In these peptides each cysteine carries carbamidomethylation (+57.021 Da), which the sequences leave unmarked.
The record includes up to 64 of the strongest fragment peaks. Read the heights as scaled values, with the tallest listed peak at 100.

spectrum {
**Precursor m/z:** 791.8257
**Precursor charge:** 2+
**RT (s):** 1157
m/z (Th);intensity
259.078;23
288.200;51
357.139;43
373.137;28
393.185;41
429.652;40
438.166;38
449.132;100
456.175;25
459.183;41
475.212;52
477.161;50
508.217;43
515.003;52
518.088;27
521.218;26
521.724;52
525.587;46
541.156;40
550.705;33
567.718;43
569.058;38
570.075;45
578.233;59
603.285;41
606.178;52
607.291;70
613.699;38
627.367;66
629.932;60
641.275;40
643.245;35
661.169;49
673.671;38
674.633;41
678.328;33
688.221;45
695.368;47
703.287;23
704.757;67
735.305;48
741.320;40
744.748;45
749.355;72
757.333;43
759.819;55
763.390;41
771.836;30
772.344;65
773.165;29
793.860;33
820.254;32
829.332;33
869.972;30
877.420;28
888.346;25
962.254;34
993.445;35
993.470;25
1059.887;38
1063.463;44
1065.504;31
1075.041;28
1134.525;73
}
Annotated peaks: y_3 = 393.185, b_4 = 449.132, b_5-CH4SO = 456.175, y_4 = 508.217, y_5 = 607.291, y_12²⁺ = 641.275, y_6 = 678.328, b_7-H2O = 688.221, y_7 = 749.355, y_8 = 877.420, y_10 = 1063.463, y_11 = 1134.525
Peptide: GDEM[Oxidation]AADQAAVDAM[Oxidation]R (confidence 0.99)
Mods: oxidation on M4 and oxidation on M14; Molecular formula: C60H99N19O27S2; Precursor mass error: -1.9 ppm; Matched intensity: 22%; Bonds covered: 9 of 14; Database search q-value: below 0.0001; From protein: Fructose-1,6-bisphosphatase (glpX, A0A0H3C840); Protein's organism: Caulobacter vibrioides; Precursor neutral mass: 1581.637 Da; Order not shown by the fragments: G1-E3, A6-D7, A13-R15

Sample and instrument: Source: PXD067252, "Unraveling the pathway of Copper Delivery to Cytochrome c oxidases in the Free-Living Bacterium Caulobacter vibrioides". In terms of species, the sample is from Caulobacter vibrioides NA1000. Sample details: strain: NA1000; material: whole cells. The peptides result from digestion with trypsin. Recorded on timsTOF Pro.